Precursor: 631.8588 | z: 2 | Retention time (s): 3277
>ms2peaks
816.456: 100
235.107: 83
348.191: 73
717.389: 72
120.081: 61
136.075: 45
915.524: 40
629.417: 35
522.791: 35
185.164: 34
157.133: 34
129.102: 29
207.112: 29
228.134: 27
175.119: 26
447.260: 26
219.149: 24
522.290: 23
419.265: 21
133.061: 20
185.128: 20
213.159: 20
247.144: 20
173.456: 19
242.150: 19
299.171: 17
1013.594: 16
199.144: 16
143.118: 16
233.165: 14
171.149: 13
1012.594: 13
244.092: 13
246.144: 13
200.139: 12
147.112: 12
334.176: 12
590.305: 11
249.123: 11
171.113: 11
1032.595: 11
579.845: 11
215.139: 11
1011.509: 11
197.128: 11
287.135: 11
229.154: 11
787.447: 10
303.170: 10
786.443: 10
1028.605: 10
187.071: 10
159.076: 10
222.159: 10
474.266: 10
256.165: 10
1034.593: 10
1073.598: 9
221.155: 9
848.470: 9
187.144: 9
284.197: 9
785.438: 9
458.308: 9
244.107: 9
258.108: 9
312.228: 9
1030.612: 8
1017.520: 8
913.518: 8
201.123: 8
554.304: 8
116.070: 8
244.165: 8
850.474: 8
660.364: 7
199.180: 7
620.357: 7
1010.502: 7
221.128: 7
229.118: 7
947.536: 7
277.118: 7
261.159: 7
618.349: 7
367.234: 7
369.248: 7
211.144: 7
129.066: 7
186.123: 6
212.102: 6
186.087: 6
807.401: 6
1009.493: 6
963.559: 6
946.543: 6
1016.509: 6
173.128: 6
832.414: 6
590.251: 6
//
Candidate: YALVVGSDVLAR
Assignment confidence: 0.99
Formula: C57H95N15O17
Precursor mass error: +0.0 ppm
Explained intensity: 35%
Bond coverage: 7 of 11
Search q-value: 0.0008
From protein: Beta-ketoacyl-[acyl-carrier-protein] synthase III (fabH, P0A6R2)
Protein positions: 133-144
Protein's organism: Escherichia coli
Neutral mass: 1261.703 Da
Order not fixed by the main ion series: Y1-A2, S7-D8, V9-A11
Peaks accounted for:
ion	m/z
imm. Y	136.075
y1	175.119
a2	207.112
b2	235.107
int VVG	256.165
int ALV	284.197
int LVV	312.228
b3	348.191
int LVVG	369.248
a4	419.265
b4	447.260
y4	458.308
y6	660.364
y7	717.389
y8	816.456
y9	915.524
y10	1028.605

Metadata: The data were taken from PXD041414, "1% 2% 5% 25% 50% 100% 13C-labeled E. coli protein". Source species: Escherichia coli. Sample conditions: material: cells; medium: M9 minimal medium with glucose; extract: TCA-acetone protein extract, FASP tryptic digest; treatment: 13C-glucose labelling; dose: 5% 13C atom abundance. Proteins were digested with trypsin. Recorded with HCD fragmentation (instrument: Orbitrap Fusion).